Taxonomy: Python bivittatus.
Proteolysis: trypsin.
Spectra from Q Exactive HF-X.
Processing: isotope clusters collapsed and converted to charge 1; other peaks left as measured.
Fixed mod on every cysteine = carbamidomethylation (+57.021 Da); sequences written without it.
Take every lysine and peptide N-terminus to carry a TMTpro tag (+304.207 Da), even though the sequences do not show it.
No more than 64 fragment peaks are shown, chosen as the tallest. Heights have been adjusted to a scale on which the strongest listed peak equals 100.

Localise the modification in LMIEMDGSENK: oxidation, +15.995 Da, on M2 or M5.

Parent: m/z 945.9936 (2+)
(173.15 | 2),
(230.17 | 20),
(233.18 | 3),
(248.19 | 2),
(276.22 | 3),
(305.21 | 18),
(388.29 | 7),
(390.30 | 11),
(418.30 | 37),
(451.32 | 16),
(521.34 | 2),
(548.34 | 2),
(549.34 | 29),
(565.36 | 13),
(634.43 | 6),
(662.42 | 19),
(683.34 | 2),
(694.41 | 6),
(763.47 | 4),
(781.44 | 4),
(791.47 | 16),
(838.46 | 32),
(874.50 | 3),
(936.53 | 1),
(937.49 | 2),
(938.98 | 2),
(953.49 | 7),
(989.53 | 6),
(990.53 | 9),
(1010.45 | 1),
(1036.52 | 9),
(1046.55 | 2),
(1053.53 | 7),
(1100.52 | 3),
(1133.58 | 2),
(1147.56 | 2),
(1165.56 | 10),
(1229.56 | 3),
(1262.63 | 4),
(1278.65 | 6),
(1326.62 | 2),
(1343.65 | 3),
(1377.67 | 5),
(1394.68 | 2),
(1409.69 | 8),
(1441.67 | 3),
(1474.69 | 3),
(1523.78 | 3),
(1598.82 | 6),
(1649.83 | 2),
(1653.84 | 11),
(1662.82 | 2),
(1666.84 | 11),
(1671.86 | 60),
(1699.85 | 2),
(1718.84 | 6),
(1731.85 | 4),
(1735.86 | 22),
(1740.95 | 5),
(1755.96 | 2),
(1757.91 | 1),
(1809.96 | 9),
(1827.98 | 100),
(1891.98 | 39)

Site = M5; peptide = LMIEM[Oxidation]DGSENK. On the basis of b2 at 549.34, b3 at 662.42 and b4 at 791.47, the site that fits is M5, not M2.

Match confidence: 99%
Fragment ions:
whole tag: 305.21
a1: 390.30
b1: 418.30
y1: 451.32
a2: 521.34
y2-NH3: 548.34
b2: 549.34
y2: 565.36
a3: 634.43
b3: 662.42
y3: 694.41
a4: 763.47
y4: 781.44
b4: 791.47
y5: 838.46
b5-CH4SO: 874.50
precursor-NH3++: 937.49
y6: 953.49
b6-CH4SO: 989.53
y7-CH4SO: 1036.52
b7-CH4SO: 1046.55
b6: 1053.53
y7: 1100.52
b8-CH4SO: 1133.58
y8-CH4SO: 1165.56
y8: 1229.56
b9-CH4SO: 1262.63
y9-CH4SO: 1278.65
b9: 1326.62
y10-CH4SO: 1409.69